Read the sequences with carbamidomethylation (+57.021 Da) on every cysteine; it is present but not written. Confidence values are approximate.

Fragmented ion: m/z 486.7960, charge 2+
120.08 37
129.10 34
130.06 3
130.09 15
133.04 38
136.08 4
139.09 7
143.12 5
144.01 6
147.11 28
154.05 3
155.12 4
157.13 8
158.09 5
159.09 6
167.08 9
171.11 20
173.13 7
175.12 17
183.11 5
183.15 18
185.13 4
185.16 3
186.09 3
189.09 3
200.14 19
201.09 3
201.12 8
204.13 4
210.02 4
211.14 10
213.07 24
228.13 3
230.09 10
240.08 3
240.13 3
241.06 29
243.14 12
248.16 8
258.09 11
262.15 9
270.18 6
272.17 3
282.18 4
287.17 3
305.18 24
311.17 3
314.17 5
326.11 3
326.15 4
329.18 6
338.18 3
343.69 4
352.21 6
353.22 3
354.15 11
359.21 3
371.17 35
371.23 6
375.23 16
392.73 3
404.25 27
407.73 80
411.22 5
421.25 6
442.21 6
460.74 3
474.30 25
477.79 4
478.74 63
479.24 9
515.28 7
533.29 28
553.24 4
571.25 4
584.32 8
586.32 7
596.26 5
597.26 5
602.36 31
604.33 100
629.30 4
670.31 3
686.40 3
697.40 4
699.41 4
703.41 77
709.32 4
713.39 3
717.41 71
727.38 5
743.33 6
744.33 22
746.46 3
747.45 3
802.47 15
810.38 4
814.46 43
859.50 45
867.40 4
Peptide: LGVTQVLSR - almost certain
Mods: none; Formula: C42H77N13O13; Precursor mass error: +1.1 ppm; Backbone bonds with an ion: 8 of 8; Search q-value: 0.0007; Protein match: DNA-directed RNA polymerase subunit beta (rpc-2, Q27492); Residues: 447-455; Protein's organism: Caenorhabditis elegans; Observed mass: 971.577 Da
Fragment annotation:
y1 175.12
y2 262.15
y3 375.23
y4 474.30
y5 602.36
y6 703.41
y6^2 352.21
y7 802.47
y8 859.50
b2 171.11
b3 270.18
b4 371.23
y1-17 158.09
y6-17^2 343.69
y7-18^2 392.73
y8-18^2 421.25
b4-18 353.22
a2 143.12
p-18^2 477.79
internal-VTQ-18 311.17
internal-VTQ 329.18

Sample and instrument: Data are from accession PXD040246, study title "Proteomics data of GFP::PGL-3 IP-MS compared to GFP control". Species of origin: Caenorhabditis elegans. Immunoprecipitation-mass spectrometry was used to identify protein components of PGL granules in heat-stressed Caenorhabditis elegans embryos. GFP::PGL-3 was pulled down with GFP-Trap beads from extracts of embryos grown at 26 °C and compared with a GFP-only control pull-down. Proteins were proteolysed with trypsin. Peptides were fragmented with HCD and the spectra were recorded on Orbitrap Exploris 480.